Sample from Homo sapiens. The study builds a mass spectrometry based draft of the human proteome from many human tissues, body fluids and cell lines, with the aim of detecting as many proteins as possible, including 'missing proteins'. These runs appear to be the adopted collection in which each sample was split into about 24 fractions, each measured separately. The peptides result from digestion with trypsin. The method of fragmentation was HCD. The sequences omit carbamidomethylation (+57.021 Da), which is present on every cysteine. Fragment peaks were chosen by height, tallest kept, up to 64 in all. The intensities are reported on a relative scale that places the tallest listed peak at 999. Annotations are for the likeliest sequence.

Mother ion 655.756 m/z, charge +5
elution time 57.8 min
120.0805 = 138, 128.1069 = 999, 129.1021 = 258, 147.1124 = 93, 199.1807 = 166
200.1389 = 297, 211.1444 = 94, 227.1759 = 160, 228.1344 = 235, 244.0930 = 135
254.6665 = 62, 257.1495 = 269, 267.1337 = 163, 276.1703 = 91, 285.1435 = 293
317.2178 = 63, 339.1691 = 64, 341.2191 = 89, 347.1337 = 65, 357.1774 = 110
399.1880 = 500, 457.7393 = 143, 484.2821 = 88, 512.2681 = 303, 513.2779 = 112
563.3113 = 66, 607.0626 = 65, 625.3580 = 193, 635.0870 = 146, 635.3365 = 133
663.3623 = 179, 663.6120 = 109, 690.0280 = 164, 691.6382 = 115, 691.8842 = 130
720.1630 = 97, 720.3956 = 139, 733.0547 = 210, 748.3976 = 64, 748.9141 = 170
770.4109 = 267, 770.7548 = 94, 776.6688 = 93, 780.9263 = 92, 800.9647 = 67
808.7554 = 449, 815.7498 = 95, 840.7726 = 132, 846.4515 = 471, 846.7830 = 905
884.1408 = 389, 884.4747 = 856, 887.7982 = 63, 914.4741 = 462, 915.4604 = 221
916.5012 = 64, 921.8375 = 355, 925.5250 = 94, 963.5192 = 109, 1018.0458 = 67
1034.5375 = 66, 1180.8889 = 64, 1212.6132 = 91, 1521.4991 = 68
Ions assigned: 147.1124 (y1) | 317.2178 (y3) | 914.4741 (y8) | 457.7393 (y8^2) | 1034.5375 (y18^2) | 690.0280 (y18^3) | 770.4109 (y20^3) | 1212.6132 (y21^2) | 808.7554 (y21^3) | 846.4515 (y22^3) | 884.1408 (y23^3) | 921.8375 (y24^3) | 285.1435 (b2) | 399.1880 (b3) | 512.2681 (b4) | 625.3580 (b5) | 129.1021 (y1-H2O) | 513.2779 (y9-NH3^2) | 267.1337 (b2-H2O) | 128.1069 (a1) | 257.1495 (a2) | 199.1807 (internal LL-CO) | 200.1389 (internal NL-CO) | 227.1759 (internal LL) | 228.1344 (internal NL) | 244.0930 (internal EN) | 276.1703 (internal FK) | 341.2191 (internal NLL) | 357.1774 (internal ENL) | 120.0805 (imm F) | 846.7830 (y22^3 13C) | 884.4747 (y23^3 13C)
Matches:
1. [Acetyl]-LENLLLLDLQHNRLSDGVFKPDTFHGLK (strong, 90%)
Molecular formula: C149H236N40O43
Intensity explained: 74%
Protein's organism: Homo sapiens
Order not fixed by the main ion series: L1-E2, L9-Q10, H11-K20, P21-H25, G26-L27